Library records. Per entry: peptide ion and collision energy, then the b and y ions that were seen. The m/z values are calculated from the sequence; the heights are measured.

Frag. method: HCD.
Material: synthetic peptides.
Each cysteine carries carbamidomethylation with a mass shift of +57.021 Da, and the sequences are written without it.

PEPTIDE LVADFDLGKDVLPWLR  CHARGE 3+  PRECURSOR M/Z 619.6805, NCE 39
-----
175.119; 290 (y1)
213.160; 360 (b2)
284.197; 20 (b3)
286.171; 50 (y4++)
288.203; 80 (y2)
399.224; 20 (b4)
474.282; 90 (y3)
513.808; 50 (y8++)
542.319; 50 (y9++)
571.335; 1000 (y4)
598.861; 70 (y10++)
656.375; 40 (y11++)
661.319; 10 (b6)
684.419; 290 (y5)
729.909; 60 (y12++)
783.488; 410 (y6)
787.422; 30 (y13++)
822.941; 80 (y14++)
872.475; 20 (y15++)
898.515; 530 (y7)
1026.609; 140 (y8)
1074.547; 40 (b10)
1083.631; 540 (y9)
1196.715; 120 (y10)
1311.742; 80 (y11)
1458.810; 10 (y12)
-----

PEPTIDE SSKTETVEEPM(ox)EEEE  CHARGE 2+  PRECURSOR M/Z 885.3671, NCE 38
-----
148.060; 1000 (y1)
175.071; 91 (b2)
303.166; 394 (b3)
404.214; 576 (b4)
431.711; 30 (b8++)
496.233; 61 (b9++)
533.257; 576 (b5)
544.759; 61 (b10++)
634.304; 424 (b6)
733.373; 394 (b7)
779.276; 818 (y6)
862.415; 242 (b8)
991.458; 485 (b9)
1235.546; 30 (b11)
-----

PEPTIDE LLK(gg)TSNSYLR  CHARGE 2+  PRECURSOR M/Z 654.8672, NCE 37
-----
175.119; 220 (y1)
227.175; 30 (b2)
288.203; 30 (y2)
451.266; 40 (y3)
469.313; 140 (b3)
538.298; 80 (y4)
541.783; 80 (y8++)
598.325; 20 (y9++)
652.341; 120 (y5)
739.373; 430 (y6)
840.421; 1000 (y7)
1082.559; 510 (y8)
1195.643; 40 (y9)
-----

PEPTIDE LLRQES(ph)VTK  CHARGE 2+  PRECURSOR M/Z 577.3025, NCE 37
-----
147.113; 1000 (y1)
227.175; 90 (b2)
248.160; 950 (y2)
347.229; 50 (y3)
383.277; 270 (b3)
640.378; 330 (b5)
-----

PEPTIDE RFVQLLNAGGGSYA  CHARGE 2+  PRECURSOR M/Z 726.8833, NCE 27
-----
253.118; 890 (y2)
304.177; 60 (b2)
340.150; 80 (y3)
403.245; 220 (b3)
436.261; 120 (b7++)
471.780; 360 (b8++)
500.290; 200 (b9++)
511.215; 210 (y6)
528.801; 170 (b10++)
531.304; 320 (b4)
557.312; 190 (b11++)
582.252; 140 (y7)
600.828; 130 (b12++)
644.388; 480 (b5)
682.359; 80 (b13++)
696.295; 150 (y8)
757.472; 860 (b6)
809.379; 60 (y9)
871.515; 650 (b7)
922.463; 50 (y10)
942.552; 600 (b8)
999.573; 330 (b9)
1056.595; 290 (b10)
1113.616; 300 (b11)
1200.648; 1000 (b12)
-----

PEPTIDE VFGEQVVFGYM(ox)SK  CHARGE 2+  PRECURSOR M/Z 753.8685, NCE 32
-----
234.145; 120 (y2)
247.144; 410 (b2)
304.166; 290 (b3)
381.180; 280 (y3)
433.208; 130 (b4)
544.244; 200 (y4)
561.267; 290 (b5)
601.265; 660 (y5)
660.335; 210 (b6)
748.333; 1000 (y6)
759.404; 20 (b7)
847.402; 960 (y7)
946.470; 480 (y8)
1074.529; 220 (y9)
1203.571; 60 (y10)
1260.593; 420 (y11)
1407.661; 20 (y12)
-----

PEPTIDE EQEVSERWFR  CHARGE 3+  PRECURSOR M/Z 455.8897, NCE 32
-----
175.119; 90 (y1)
258.108; 20 (b2)
322.187; 30 (y2)
332.688; 100 (y4++)
397.209; 70 (y5++)
440.725; 1000 (y6++)
490.259; 480 (y7++)
508.267; 70 (y3)
554.780; 770 (y8++)
618.810; 70 (y9++)
-----